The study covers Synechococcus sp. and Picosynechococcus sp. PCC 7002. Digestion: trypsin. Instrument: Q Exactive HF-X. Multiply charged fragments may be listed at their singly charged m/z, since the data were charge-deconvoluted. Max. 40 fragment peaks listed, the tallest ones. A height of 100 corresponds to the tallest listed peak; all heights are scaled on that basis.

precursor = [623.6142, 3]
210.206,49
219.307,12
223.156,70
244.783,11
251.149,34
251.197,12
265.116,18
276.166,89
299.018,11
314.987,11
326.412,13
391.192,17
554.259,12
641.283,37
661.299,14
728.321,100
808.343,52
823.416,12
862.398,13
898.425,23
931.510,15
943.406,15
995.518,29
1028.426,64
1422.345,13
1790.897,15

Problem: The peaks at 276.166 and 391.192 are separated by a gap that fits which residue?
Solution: The gap is 115.026, which matches aspartate (D), residue mass 115.027.

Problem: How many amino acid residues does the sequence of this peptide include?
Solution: 15 residues in total.

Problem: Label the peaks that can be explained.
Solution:
276.166,y2
391.192,y3
554.259,y4
641.283,y5
661.299,b5-H2O
728.321,y6
808.343,b6
898.425,y8
1028.426,b8

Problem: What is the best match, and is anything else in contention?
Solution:
#1 ERYETEYGLSSYDTR [secure]

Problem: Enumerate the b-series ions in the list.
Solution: b6 and b8.

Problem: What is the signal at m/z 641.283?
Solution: The identity of the m/z 641.283 peak is y5: the last 5 residues (SYDTR), charge 1+.